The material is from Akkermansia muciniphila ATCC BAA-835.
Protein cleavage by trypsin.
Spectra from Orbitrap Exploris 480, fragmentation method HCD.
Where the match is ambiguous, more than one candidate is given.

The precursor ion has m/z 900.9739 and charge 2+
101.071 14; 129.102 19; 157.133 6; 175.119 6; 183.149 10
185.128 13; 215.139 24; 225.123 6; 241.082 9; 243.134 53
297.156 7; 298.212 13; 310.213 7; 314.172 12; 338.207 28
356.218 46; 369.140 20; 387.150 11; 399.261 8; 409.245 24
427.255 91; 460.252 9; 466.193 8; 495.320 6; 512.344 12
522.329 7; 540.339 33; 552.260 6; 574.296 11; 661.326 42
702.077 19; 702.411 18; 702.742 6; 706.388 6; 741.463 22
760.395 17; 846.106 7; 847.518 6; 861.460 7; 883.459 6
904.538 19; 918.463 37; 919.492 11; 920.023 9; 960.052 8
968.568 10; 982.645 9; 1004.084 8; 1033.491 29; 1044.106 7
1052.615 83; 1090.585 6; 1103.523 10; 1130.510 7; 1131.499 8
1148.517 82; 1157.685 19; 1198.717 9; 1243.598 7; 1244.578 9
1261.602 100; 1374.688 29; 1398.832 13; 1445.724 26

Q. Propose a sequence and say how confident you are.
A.
#1 ELIAIIDDGTVSNNQAK: 99%

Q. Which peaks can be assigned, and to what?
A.
1261.602	y12
427.255	b4
1148.517	y11
243.134	b2
356.218	b3
661.326	y6
918.463	y9
540.339	b5
1374.688	y13
1033.491	y10
338.207	b3-H2O
1445.724	y14
409.245	b4-H2O
215.139	a2
129.102	y1-H2O
760.395	y7
101.071	imm Q
185.128	internal-IA
298.212	internal-LIA
512.344	a5
574.296	y5
1244.578	y12-NH3
460.252	y4
399.261	a4
1131.499	y11-NH3
522.329	b5-H2O
1130.510	y11-H2O
1243.598	y12-H2O
225.123	b2-H2O
157.133	internal-IA-CO

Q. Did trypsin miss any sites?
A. Missed sites: 0.

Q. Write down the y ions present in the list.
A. y4, y5, y6, y7, y9, y10, y11, y12, y13 and y14.